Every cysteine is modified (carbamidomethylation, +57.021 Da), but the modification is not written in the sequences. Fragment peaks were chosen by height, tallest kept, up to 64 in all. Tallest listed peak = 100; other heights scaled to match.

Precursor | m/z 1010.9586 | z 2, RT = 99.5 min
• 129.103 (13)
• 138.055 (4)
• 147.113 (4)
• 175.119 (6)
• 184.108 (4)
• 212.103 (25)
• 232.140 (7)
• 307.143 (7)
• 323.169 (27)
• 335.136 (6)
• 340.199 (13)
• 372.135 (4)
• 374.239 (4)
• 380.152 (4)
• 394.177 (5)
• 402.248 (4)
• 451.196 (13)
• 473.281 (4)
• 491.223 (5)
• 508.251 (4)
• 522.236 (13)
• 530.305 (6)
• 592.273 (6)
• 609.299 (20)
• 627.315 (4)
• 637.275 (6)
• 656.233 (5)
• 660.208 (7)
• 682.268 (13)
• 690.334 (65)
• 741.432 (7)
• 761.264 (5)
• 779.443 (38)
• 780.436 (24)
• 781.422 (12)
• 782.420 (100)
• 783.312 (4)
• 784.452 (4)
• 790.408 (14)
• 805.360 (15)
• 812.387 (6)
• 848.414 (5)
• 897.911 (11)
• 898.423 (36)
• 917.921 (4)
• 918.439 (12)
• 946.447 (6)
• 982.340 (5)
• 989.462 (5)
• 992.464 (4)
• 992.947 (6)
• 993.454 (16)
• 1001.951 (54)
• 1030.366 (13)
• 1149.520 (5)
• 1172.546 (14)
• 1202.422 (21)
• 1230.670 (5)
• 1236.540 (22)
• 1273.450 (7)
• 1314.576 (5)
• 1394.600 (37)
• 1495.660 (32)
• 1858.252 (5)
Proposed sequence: EGPNKTGTSCALDCGAGIGR (prob. 99%)
Mods: only the fixed ones
Formula: C79H133N27O31S2
Backbone bonds with an ion: 15 of 19
Organism: Homo sapiens
Measured neutral mass: 2019.903 Da
Residues whose order the peaks leave open: P3-N4, G7-T8, C10-A11, G17-I18
Fragment annotation: 175.12 y1+, 232.14 y2+, 340.20 internal PNK, 380.15 b4-H2O+, 402.25 y4+, 473.28 y5+, 508.25 b5-H2O+, 530.31 y6+, 609.30 b6-H2O+, 627.32 b6+, 690.33 y7+, 805.36 y8+, 812.39 y16++, 917.92 y18++, 918.44 y9+, 946.45 y19++, 1001.95 prec-H2O++, 1149.52 y11+, 1236.54 y12+, 1314.58 b13-NH3+, 1394.60 y14+, 1495.66 y15+

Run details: organism=Homo sapiens. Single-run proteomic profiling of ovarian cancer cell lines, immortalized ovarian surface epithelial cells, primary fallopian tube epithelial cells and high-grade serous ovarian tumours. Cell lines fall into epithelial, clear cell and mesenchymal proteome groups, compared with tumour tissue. The sample: material: cell line; strain: PEO4. The protease used was trypsin. How were the ions fragmented? By HCD.